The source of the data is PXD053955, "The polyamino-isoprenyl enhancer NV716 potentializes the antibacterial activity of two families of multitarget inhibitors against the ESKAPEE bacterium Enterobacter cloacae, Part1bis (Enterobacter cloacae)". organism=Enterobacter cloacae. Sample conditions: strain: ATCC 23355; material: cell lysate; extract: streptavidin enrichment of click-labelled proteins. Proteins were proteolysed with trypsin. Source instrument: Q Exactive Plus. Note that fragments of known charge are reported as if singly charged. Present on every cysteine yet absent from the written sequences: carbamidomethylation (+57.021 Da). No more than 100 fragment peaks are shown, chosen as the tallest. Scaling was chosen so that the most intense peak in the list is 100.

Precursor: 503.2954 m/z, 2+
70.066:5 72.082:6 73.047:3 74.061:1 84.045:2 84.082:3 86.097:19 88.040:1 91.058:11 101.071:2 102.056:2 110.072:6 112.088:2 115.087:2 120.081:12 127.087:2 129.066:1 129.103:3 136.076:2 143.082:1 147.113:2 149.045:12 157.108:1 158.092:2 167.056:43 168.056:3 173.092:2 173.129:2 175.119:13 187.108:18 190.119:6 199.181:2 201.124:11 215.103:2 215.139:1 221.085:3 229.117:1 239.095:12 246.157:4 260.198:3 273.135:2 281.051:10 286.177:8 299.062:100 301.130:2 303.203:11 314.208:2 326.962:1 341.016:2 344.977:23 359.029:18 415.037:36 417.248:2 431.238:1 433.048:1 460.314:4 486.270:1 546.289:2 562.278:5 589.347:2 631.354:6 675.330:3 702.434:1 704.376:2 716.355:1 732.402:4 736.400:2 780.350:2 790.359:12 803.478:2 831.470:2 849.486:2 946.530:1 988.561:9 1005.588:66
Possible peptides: unassigned